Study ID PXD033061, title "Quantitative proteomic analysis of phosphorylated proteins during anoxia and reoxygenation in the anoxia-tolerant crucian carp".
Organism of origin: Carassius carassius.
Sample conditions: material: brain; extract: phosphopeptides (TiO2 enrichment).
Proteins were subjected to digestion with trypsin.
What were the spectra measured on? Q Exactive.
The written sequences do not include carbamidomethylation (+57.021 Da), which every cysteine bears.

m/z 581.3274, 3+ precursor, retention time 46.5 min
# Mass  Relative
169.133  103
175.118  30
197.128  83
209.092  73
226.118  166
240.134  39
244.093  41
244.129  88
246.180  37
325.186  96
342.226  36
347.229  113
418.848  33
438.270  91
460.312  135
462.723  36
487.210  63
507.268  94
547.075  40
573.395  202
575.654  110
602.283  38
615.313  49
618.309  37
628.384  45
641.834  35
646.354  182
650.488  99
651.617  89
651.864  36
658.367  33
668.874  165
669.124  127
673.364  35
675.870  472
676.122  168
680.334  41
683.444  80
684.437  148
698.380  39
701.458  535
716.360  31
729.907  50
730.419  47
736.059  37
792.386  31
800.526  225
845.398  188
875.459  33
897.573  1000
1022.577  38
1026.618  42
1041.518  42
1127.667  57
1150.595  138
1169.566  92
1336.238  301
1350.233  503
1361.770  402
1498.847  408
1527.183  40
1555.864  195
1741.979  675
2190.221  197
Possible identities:
  DKNEKTEPVQLLTVK | 0.99
Modifications: none | Share of listed intensity explained: 48% | Precursor neutral mass: 1740.960 Da | Residues the ladder does not order: D1-K2, N3-E4, V14-K15
Fragment annotation: 246.180 y2, 347.229 y3, 460.312 y4, 573.395 y5, 701.458 y6, 800.526 y7, 897.573 y8, 1026.618 y9, 1127.667 y10, 628.384 y11²⁺, 1498.847 y13, 244.129 b2, 487.210 b4, 615.313 b5, 716.360 b6, 845.398 b7, 1041.518 b9, 1169.566 b10, 641.834 b11²⁺, 698.380 b12²⁺, 683.444 y6-H2O, 342.226 y6-H2O²⁺, 226.118 b2-H2O, 462.723 b8-H2O²⁺, 575.654 parent-NH3³⁺, 169.133 internal-PV-CO, 197.128 internal-PV, 244.093 internal-NE, 325.186 internal-PVQ, 438.270 internal-PVQL